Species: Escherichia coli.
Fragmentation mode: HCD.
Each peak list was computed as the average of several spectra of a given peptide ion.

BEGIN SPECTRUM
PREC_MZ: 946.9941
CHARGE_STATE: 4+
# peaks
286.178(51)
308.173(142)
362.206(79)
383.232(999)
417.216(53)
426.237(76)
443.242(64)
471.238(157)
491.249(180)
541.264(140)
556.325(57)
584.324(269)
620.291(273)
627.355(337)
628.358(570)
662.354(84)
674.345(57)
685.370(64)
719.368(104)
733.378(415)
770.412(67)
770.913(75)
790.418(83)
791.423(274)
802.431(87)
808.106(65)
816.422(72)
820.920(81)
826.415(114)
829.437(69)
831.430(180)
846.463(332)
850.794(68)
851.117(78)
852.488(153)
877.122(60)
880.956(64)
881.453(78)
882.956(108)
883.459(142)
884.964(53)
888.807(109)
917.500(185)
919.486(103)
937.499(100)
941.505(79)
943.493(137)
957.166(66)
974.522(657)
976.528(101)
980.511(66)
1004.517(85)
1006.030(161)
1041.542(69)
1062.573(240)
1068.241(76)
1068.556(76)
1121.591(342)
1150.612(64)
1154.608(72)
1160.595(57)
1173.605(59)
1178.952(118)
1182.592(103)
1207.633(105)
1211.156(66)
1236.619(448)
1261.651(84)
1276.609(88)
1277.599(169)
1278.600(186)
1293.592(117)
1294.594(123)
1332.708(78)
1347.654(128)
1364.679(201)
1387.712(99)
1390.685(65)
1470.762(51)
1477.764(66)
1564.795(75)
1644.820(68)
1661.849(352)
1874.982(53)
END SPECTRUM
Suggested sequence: LHGYLPSRQPNFTEKLELPSLQDFGALLEEQSK
Confidence: 99%
Molecular formula: C171H266N44O53
Theoretical neutral mass: 3783.9472 Da
Share of listed intensity explained: 51%
Bond coverage: 21 of 32
Protein: Pyruvate dehydrogenase E1 component (aceE, P0AFG8)
Position in protein: 459-491
Organism: Escherichia coli
Stretches of unproven order: L1-H2, P6-E14, Q31-K33
Fragment annotation: {"362.206": "y3", "491.249": "y4", "620.291": "y5", "733.378": "y6", "846.463": "y7", "917.500": "y8", "974.522": "y9", "1121.591": "y10", "1236.619": "y11", "1364.679": "y12", "1477.764": "y13", "1564.795": "y14", "1661.849": "y15", "831.430": "y15^2+", "1178.952": "y31^3+", "308.173": "b3", "471.238": "b4", "584.324": "b5", "820.920": "b14^2+", "884.964": "b15^2+", "941.505": "b16^2+", "1006.030": "b17^2+", "1062.573": "b18^2+", "1154.608": "b20^2+", "1211.156": "b21^2+", "1332.708": "b23^2+", "888.807": "b23^3+", "980.511": "b26^3+", "829.437": "y7-NH3", "1347.654": "y12-NH3", "1644.820": "y15-NH3", "943.493": "y17-H2O^2+", "443.242": "a4", "556.325": "a5", "426.237": "internal PSLQ", "541.264": "internal PSLQD"}